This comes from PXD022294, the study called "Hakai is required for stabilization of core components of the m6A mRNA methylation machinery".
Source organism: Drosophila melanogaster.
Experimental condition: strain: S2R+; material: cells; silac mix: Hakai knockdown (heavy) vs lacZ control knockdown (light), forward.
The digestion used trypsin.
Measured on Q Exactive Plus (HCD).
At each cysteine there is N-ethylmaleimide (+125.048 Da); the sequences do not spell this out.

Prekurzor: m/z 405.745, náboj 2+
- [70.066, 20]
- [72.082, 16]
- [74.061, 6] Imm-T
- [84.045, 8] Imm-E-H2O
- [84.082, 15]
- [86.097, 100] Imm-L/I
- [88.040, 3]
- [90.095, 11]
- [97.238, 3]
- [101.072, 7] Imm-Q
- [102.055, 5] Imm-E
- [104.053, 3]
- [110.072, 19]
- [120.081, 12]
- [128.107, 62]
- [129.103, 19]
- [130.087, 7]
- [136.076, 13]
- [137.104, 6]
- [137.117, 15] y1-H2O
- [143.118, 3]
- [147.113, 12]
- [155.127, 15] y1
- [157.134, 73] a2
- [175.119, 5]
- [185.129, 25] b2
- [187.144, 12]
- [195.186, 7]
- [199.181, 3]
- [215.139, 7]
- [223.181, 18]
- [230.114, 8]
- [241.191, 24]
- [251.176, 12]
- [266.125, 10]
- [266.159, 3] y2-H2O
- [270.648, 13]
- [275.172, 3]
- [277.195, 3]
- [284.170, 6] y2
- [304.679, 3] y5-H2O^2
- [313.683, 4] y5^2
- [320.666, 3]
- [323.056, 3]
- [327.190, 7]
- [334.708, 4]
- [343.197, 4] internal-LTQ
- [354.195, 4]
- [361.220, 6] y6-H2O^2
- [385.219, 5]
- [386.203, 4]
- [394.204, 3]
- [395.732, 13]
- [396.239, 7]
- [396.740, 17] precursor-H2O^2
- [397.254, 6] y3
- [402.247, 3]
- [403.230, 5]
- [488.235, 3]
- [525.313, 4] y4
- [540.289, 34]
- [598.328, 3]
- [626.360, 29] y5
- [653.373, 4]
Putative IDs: {"ALTQIEK(+8)": "very strong, 99%"}
Mods: a heavy SILAC label on K7
Chemical formula: C29[13C]6H63N7[15N]2O12
Calculated mass: 809.4738 Da
Explained intensity: 42%
Bond coverage: 5 of 6
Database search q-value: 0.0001
From protein: MAU2 chromatid cohesion factor homolog (Mau2, Q9VFC0)
Residues: 310-316
Measured neutral mass: 809.475 Da
Order taken from the database: A1-L2